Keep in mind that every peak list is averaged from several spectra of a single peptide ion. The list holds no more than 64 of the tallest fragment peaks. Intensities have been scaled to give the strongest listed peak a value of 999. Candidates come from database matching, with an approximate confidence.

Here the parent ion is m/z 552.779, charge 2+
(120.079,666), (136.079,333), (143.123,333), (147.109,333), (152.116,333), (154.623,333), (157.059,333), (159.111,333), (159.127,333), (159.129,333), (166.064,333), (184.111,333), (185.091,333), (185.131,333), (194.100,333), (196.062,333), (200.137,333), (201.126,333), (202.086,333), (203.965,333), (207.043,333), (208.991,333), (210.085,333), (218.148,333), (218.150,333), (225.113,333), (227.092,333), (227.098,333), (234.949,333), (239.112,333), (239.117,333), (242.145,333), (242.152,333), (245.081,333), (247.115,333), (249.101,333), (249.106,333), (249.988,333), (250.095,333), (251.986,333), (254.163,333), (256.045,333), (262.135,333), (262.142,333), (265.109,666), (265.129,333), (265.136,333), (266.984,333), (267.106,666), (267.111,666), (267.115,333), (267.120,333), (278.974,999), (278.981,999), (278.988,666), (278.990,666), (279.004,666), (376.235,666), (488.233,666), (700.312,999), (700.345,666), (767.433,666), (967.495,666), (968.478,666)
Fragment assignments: y(1)+ 147.109, y(2)+ 218.150, y(7)+ 767.433, y(9)+ 967.495, b(2)+ 267.111, y(2)-H2O+ 200.137, y(2)-NH3+ 201.126, b(2)-H2O+ 249.101, a(2)+ 239.112, imm(F) 120.079
Peptide: HEAFMIGTAK (high, 99%)
Residues the ladder does not order: F4-T8

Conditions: In terms of species, the sample is from Zea mays. MS/MS fragmentation: CID.